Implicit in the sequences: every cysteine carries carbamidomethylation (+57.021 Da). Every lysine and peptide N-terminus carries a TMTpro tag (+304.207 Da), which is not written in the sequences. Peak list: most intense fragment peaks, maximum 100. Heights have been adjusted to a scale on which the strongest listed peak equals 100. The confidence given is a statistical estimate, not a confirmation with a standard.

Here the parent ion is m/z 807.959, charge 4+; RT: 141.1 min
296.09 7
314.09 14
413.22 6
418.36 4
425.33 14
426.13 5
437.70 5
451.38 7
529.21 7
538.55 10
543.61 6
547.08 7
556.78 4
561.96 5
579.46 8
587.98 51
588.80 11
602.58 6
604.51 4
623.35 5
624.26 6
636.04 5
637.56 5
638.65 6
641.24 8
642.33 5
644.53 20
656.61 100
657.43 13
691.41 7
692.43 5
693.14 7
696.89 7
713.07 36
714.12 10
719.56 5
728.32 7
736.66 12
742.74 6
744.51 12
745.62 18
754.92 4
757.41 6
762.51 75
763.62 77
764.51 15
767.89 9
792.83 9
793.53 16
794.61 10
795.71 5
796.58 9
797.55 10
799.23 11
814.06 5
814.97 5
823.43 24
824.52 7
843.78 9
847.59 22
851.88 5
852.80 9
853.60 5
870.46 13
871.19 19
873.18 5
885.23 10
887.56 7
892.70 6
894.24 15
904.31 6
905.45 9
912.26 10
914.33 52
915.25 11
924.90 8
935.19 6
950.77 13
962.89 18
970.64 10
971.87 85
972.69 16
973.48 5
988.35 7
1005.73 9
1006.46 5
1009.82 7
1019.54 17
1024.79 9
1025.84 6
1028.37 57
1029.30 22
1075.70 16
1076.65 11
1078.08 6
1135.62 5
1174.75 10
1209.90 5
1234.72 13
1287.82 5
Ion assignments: 425.33 -> y3 +HLR, 656.61 -> y8^2, 763.62 -> y10^2 +TI, 914.33 -> y13^2 +SLT, 971.87 -> y14^2 +D, 1028.37 -> y15^2 +L, 823.43 -> y19^3, 418.36 -> b1 +L, 604.51 -> b3 +EG, 691.41 -> b4 +S, 762.51 -> b5 +A, 1075.70 -> b8 +PTD, 1174.75 -> b9 +V, 587.98 -> b9^2, 1287.82 -> b10 +L, 745.62 -> b12^2 +DS, 852.80 -> b14^2 +LT, 744.51 -> b5-H2O, 736.66 -> b12-H2O^2, 843.78 -> b14-H2O^2, 894.24 -> b15-H2O^2, 950.77 -> b16-H2O^2, 713.07 -> y9^2 or y16-H2O^3, 1076.65 -> b8 iso1
ID: LEGSAPTDVLDSLTTIPELKDHLR, secure
Modifications: only the fixed ones; Explained intensity: 52%; Backbone bonds with an ion: 12 of 23; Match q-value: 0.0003; Source protein: Fermitin family homolog 3 (FERMT3, Q86UX7)

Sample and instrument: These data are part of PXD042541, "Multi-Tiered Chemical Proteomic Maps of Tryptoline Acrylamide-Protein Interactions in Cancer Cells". The sample analysed here came from Homo sapiens. Experimental condition: strain: Ramos; material: cells. The enzyme used for digestion was trypsin. Note that fragmentation was by CID. Fragment m/z values are accurate only to about 0.5.